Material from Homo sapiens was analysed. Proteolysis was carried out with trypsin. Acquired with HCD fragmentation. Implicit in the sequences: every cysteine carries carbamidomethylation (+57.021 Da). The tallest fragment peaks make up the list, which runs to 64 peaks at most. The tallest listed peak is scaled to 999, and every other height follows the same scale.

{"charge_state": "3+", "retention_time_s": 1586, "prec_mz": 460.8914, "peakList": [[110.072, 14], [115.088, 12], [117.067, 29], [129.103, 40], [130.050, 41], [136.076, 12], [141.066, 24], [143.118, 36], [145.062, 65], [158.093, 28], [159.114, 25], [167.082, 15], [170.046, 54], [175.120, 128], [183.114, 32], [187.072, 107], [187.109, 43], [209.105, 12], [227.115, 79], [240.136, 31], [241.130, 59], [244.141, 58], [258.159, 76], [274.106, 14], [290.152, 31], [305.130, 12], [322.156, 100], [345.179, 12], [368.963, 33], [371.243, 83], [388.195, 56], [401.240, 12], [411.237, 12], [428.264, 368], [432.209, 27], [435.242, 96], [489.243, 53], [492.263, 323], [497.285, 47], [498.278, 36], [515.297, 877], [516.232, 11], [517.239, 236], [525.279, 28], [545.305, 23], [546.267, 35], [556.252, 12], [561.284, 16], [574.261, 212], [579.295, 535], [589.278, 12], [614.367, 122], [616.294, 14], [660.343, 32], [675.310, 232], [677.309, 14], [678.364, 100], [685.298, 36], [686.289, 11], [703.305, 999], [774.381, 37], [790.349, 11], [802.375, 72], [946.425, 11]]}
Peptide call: SRSGEGEVSGLM(ox)R (confident, 99%)
Molecular formula: C53H93N19O22S | Backbone bonds with an ion: 10 of 12 | Taxon: Homo sapiens
Peak labels: int(SG-CO) (117.067); int(SG) (145.062); y1-NH3 (158.093); int(VS-CO) (159.114); y1 (175.120); int(GE) (187.072); int(VS) (187.109); b2-NH3 (227.115); b2 (244.141); y2-CH4SO (258.159); int(SGE) (274.106); y5++ (290.152); y2-NH3 (305.130); y2 (322.156); y3-CH4SO (371.243); b4 (388.195); y4-CH4SO (428.264); y3 (435.242); a5 (489.243); y4 (492.263); y5-CH4SO (515.297); b5 (517.239); a6 (546.267); b6-H2O (556.252); y5-H2O (561.284); b6 (574.261); y5 (579.295); y6-CH4SO (614.367); a7 (675.310); y6 (678.364); b7-H2O (685.298); b7 (703.305); a8 (774.381); b8 (802.375); b10 (946.425)